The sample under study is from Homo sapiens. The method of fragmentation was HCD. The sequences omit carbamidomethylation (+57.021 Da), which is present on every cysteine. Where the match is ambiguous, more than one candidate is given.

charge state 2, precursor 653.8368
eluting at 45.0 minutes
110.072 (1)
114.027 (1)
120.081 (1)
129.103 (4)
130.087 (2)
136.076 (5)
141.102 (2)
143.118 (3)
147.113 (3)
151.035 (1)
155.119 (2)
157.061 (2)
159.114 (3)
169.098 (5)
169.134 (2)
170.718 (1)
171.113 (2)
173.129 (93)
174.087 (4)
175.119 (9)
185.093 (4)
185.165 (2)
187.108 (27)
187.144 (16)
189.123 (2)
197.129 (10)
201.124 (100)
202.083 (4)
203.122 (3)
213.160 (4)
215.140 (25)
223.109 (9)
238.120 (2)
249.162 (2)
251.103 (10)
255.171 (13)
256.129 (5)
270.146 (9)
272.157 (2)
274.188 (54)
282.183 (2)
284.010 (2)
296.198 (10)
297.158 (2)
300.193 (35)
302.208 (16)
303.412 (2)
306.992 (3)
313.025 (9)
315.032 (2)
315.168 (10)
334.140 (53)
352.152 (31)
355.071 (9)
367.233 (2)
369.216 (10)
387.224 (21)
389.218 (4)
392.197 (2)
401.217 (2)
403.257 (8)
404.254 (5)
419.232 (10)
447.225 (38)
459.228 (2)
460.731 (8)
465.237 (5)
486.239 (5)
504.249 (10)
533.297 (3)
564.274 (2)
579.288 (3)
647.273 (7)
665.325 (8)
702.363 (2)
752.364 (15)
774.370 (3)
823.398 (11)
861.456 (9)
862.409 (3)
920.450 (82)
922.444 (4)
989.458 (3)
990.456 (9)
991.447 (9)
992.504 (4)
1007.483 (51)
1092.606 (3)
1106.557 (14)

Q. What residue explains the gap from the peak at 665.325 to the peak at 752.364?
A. Observed 87.039, residue mass 87.032, matched to serine (S).

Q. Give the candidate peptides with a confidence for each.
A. SLVSPASFEN[Deamidated]VR
Confidence in the match: 99%
Also possible: none

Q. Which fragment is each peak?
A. 120.08 -> imm(F), 141.10 -> internal PA-CO, 159.11 -> internal VS-CO, 169.10 -> internal PA, 173.13 -> a_2, 175.12 -> y_1, 185.09 -> internal SP, 185.17 -> internal LV-CO, 187.11 -> internal VS, 201.12 -> b_2, 213.16 -> internal LV, 238.12 -> internal SPA-H2O, 256.13 -> internal SPA, 274.19 -> y_2, 282.18 -> b_3-H2O, 300.19 -> b_3, 369.22 -> b_4-H2O, 387.22 -> b_4, 389.22 -> y_3, 460.73 -> y_8++, 504.25 -> y_9++, 647.27 -> internal PASFEN[Deamidated], 665.33 -> y_5, 752.36 -> y_6, 823.40 -> y_7, 920.45 -> y_8, 989.46 -> y_9-H2O, 990.46 -> y_9-NH3, 1007.48 -> y_9, 1106.56 -> y_10

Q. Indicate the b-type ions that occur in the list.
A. b2, b3 and b4.

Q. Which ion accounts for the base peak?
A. mz=201.124; ion=b_2; description=the first 2 residues (SL), charge 1+

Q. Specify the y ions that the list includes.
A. y1, y2, y3, y5, y6, y7, y8, y9 and y10.